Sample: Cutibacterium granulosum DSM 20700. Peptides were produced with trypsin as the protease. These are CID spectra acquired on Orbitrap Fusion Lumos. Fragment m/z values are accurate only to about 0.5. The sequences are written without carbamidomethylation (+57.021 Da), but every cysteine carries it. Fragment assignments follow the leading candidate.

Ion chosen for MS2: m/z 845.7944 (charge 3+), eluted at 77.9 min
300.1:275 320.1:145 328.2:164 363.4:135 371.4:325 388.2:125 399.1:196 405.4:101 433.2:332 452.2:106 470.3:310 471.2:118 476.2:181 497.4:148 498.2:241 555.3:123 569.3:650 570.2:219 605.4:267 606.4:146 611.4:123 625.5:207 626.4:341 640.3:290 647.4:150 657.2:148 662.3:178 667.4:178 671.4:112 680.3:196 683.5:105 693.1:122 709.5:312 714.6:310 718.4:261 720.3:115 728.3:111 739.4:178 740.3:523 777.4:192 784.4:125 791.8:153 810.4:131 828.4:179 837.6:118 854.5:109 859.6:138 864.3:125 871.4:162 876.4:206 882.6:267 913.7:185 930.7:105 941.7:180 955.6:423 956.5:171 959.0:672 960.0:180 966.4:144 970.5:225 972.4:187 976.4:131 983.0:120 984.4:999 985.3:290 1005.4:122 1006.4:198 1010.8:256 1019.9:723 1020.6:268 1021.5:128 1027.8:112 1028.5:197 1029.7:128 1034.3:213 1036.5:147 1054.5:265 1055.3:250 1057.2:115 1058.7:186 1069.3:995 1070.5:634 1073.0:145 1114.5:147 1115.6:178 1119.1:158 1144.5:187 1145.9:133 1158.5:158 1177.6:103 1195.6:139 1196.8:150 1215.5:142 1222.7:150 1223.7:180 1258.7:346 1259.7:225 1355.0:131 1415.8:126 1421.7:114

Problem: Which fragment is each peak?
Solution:
- y(5), 640.3
- y(16)^2, 876.4
- y(18)^2 +GT, 955.6
- y(20)^2 +AG, 1019.9
- y(21)^2 +V, 1069.3
- b(3) +ADI, 300.1
- b(4) +V, 399.1
- b(5) +V, 498.2
- b(6) +A, 569.3
- b(7) +G, 626.4
- b(9) +GT, 784.4
- b(11) +EA, 984.4
- b(14)^2 +VIH, 667.4
- y(3)-H2O, 388.2
- y(4)-NH3, 476.2
- a(5), 470.3
- b(6) M+1, 570.2
- b(11) M+1, 985.3

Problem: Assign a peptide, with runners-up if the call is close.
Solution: ADIVVAGGTEAVIHPLPLAAFSQMK
How sure: 0.99